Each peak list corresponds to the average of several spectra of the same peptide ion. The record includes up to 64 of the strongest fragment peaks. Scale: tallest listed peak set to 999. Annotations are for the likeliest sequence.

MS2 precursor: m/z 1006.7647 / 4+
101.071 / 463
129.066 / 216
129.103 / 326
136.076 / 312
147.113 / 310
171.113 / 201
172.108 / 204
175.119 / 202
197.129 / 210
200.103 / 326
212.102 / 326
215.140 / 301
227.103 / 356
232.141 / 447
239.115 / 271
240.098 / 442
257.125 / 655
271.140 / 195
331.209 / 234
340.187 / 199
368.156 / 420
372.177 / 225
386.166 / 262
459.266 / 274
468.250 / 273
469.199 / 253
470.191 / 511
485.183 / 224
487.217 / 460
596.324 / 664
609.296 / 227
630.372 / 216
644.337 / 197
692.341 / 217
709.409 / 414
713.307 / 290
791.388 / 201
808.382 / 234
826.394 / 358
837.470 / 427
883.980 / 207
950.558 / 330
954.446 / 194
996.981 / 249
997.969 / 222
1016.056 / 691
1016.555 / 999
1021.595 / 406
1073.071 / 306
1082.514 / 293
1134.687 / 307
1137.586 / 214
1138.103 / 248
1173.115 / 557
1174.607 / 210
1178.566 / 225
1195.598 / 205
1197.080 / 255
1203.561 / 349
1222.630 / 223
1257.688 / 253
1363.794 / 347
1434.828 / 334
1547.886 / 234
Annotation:
- y1, 175.12
- y2, 232.14
- y3, 331.21
- y4, 459.27
- y5, 596.32
- y6, 709.41
- y7, 837.47
- y8, 950.56
- y9, 1021.60
- y10, 1134.69
- y12, 1363.79
- y13, 1434.83
- y14, 1547.89
- y19(2+), 1016.06
- y21(2+), 1138.10
- b2, 200.10
- b3, 271.14
- b4, 386.17
- b5, 487.22
- b7, 713.31
- b8, 826.39
- b9, 954.45
- b10, 1082.51
- b11, 1195.60
- b4-18, 368.16
- b5-18, 469.20
- b5-17, 470.19
- b8-18, 808.38
- b11-17, 1178.57
- a1, 101.07
- a2, 172.11
- internal-VA, 171.11
- internal-PE, 227.10
- internal-QQ, 257.13
- internal-PEI, 340.19
- internal-PEIQ, 468.25
- y19(2+) iso1, 1016.56
Hits:
1. QAADTPEIQQLQQQVAEN[+0.9840]PEDAALATQLALQLHQVGR [probable, 90%]
Modifications: deamidation on N18 | Elemental formula: C171H279N51O61 | Monoisotopic mass: 4023.0298 Da | Explained intensity: 64% | From protein: Chaperedoxin (cnoX, P77395) | Organism: Escherichia coli | Order not shown by the fragments: Q1-A2, P6-E7, Q12-A16, E17-N18, P19-A23, T26-Q27

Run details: The sample was sourced from Escherichia coli. Ions fragmented via HCD.